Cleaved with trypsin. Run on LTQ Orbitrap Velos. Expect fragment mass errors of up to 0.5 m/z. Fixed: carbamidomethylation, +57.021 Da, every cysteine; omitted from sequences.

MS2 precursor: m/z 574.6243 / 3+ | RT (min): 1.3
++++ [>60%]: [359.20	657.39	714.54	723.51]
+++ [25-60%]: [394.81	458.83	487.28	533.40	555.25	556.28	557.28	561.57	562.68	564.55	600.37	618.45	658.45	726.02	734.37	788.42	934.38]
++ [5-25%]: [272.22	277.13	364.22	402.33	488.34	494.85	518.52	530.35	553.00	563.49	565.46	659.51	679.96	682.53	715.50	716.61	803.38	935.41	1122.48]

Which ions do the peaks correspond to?
272.22 -> y2 | 277.13 -> b2 | 359.20 -> y3 | 364.22 -> b3 | 394.81 -> y7^2 | 402.33 -> b7-H2O^2 | 458.83 -> b8-H2O^2 | 487.28 -> y4 | 488.34 -> y4+i | 494.85 -> y9^2 | 530.35 -> b5-H2O | 533.40 -> b9^2 | 553.00 -> b10-H2O^2 | 561.57 -> b10^2 | 600.37 -> y5 | 618.45 -> b11^2 | 657.39 -> y6 | 658.45 -> y6+i | 679.96 -> y12^2 | 682.53 -> b12^2 | 723.51 -> y13^2 | 726.02 -> b13^2 | 734.37 -> b6 | 788.42 -> y7 | 803.38 -> b7-H2O | 934.38 -> b8 | 935.41 -> b8+i | 1122.48 -> b10

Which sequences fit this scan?
1. YLSPSWSIMGIQSPR, probability 0.99